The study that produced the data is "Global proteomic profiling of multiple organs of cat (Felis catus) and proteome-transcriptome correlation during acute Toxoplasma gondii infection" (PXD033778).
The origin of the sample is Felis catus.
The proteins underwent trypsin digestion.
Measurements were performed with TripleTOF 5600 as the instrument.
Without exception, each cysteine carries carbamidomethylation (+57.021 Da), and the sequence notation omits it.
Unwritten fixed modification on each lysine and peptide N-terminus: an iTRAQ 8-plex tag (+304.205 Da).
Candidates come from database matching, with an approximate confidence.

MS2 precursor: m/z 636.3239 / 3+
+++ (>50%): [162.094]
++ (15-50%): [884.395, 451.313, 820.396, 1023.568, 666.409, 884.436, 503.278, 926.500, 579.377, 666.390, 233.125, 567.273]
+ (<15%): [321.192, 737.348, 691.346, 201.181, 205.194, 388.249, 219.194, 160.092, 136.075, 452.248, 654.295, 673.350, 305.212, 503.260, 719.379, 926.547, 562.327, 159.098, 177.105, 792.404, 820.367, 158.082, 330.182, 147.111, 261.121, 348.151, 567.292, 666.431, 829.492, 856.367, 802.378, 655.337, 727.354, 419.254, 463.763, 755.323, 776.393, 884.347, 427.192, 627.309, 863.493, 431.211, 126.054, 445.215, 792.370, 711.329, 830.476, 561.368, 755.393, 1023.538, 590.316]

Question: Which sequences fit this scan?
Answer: M(ox)DSTEPPYSQK - 0.99

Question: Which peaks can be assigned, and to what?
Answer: 136.075 Y immonium | 305.212 intact tag | 451.313 y1 | 452.248 b1 | 463.763 y5^2+ | 503.278 y6-18^2+ | 561.368 y2-18 | 567.273 b2 | 579.377 y2 | 654.295 b3 | 666.409 y3 | 737.348 b4-18 | 820.396 b5-64 | 884.395 b5 | 1023.568 y6

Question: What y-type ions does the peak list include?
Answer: y1, y2, y3, y5 and y6.

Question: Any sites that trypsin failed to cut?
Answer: None.